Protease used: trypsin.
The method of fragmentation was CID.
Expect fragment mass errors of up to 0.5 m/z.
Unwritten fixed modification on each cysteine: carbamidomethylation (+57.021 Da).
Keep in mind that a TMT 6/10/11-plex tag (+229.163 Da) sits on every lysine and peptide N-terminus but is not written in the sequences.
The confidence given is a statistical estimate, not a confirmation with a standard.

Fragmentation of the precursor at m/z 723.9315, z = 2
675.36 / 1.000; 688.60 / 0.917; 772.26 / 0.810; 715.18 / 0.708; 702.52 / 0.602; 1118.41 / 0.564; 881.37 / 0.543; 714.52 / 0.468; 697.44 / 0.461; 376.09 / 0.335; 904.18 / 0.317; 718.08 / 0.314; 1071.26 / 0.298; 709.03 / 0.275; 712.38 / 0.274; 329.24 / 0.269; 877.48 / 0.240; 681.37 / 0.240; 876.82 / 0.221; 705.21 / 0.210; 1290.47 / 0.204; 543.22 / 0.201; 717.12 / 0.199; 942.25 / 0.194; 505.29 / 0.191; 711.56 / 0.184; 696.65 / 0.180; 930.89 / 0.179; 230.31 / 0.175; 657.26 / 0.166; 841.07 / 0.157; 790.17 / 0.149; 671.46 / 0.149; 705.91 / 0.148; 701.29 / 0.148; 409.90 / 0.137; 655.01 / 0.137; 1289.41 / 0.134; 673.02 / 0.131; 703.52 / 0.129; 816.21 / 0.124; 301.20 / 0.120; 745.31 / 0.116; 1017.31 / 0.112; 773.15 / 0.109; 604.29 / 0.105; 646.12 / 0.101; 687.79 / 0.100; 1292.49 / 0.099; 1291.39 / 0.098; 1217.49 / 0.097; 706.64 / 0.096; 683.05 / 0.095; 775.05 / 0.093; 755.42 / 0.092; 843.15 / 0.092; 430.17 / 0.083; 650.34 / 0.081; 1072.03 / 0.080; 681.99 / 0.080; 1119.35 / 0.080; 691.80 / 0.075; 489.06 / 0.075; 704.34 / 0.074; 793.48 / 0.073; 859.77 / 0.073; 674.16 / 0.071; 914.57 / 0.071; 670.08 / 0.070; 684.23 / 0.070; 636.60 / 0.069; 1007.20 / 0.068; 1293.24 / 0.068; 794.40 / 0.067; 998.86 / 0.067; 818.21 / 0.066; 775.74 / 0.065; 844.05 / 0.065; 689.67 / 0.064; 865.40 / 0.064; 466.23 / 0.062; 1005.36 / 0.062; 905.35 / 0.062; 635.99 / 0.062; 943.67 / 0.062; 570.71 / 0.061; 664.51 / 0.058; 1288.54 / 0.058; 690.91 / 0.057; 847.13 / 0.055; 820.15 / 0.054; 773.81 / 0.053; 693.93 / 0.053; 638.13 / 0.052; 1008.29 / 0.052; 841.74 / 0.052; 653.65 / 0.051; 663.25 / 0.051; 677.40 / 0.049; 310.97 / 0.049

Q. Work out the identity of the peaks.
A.
m/z 301.20: a1
m/z 329.24: b1 or y4-H2O++
m/z 376.09: y1
m/z 430.17: b2
m/z 505.29: y2
m/z 543.22: b3
m/z 604.29: y3
m/z 657.26: b4
m/z 675.36: y4
m/z 715.18: parent-H2O++
m/z 772.26: b5
m/z 773.15: b5 iso1
m/z 790.17: y5
m/z 843.15: b6
m/z 904.18: y6
m/z 905.35: y6 iso1
m/z 942.25: b7
m/z 1017.31: y7
m/z 1071.26: b8
m/z 1118.41: y8
m/z 1119.35: y8 iso1

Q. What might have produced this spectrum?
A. VTLNDAVEK (very high)

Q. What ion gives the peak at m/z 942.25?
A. The peak at m/z 942.25 comes from b7, that is, the first 7 residues (VTLNDAV), charge 1+.